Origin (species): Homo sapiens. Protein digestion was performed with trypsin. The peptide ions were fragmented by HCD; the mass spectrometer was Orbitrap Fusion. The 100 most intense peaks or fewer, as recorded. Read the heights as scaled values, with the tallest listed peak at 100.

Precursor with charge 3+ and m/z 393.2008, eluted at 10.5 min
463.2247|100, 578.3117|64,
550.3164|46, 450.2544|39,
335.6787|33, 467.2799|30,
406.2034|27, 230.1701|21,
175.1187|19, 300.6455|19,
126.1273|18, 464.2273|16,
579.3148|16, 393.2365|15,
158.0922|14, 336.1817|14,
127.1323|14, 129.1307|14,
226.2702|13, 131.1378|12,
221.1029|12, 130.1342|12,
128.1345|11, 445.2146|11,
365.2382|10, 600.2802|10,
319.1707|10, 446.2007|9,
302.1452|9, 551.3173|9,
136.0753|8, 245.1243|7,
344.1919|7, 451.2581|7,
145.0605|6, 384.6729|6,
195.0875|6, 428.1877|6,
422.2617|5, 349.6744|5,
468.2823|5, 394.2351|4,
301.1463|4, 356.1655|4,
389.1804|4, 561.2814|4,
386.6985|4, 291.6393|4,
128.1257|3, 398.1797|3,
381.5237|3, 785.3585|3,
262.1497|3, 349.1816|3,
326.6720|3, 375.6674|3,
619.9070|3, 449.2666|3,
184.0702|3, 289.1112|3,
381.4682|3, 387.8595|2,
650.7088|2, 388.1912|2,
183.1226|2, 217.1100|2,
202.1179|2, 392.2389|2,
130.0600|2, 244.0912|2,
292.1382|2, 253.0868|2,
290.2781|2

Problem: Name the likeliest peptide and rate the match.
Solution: (+229.16)-YGQHGSGSR - very strong

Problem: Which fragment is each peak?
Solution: 175.12 (y1), 262.15 (y2), 319.17 (y3), 406.20 (y4), 463.22 (y5), 600.28 (y6), 300.65 (y6^2), 785.36 (y8), 450.25 (b2), 578.31 (b3), 386.70 (b5^2), 158.09 (y1-NH3), 245.12 (y2-NH3), 302.15 (y3-NH3), 388.19 (y4-H2O), 389.18 (y4-NH3), 445.21 (y5-H2O), 446.20 (y5-NH3), 291.64 (y6-H2O^2), 356.17 (y7-NH3^2), 384.67 (y8-NH3^2), 561.28 (b3-NH3), 349.18 (b4-H2O^2), 349.67 (b4-NH3^2), 365.24 (a1), 422.26 (a2), 550.32 (a3), 145.06 (int GS), 195.09 (int HG), 289.11 (int GSGS), 136.08 (immonium Y), 230.17 (whole tag), 126.13 (reporter), 127.13 (reporter), 128.13 (reporter), 128.13 (reporter), 129.13 (reporter), 130.13 (reporter), 131.14 (reporter), 292.14 (y6-H2O^2 isotope), 301.15 (y6^2 isotope), 451.26 (b2 isotope), 464.23 (y5 isotope), 551.32 (a3 isotope), 579.31 (b3 isotope)

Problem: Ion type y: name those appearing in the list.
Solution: y1, y2, y3, y4, y5, y6 and y8.